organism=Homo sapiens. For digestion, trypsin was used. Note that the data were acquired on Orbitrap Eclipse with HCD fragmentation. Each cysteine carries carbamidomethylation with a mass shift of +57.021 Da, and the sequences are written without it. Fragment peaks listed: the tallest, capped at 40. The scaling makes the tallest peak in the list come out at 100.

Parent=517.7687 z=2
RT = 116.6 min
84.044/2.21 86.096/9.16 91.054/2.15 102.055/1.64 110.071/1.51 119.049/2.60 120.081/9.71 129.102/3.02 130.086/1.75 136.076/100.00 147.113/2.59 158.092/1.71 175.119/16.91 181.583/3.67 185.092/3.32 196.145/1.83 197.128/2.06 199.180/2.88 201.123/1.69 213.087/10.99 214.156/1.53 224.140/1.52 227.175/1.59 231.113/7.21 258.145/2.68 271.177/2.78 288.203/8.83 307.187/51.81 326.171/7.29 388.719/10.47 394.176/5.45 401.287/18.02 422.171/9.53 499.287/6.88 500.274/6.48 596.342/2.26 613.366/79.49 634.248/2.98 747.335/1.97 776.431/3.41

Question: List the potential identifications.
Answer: {"[-17.0265]-QFYPDLIR": "confident, 99%"}

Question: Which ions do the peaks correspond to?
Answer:
- 175.119: y(1)
- 288.203: y(2)
- 401.287: y(3)
- 613.366: y(5)
- 307.187: y(5)(2+)
- 776.431: y(6)
- 388.719: y(6)(2+)
- 422.171: b(3)
- 634.248: b(5)
- 747.335: b(6)
- 158.092: y(1)-NH3
- 271.177: y(2)-NH3
- 499.287: y(4)-NH3
- 596.342: y(5)-NH3
- 84.044: a(1)
- 231.113: a(2)
- 394.176: a(3)
- 185.092: PD-CO internal
- 199.180: LI-CO internal
- 213.087: PD internal
- 227.175: LI internal
- 326.171: PDL internal
- 86.096: Imm-L/I
- 120.081: Imm-F
- 136.076: Imm-Y

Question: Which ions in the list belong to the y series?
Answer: y1, y2, y3, y5 and y6.

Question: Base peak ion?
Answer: The peak at m/z 136.076 comes from Imm-Y, that is, the immonium ion of tyrosine.

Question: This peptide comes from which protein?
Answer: Methanethiol oxidase (SELENBP1, Q13228), residues 412 to 419.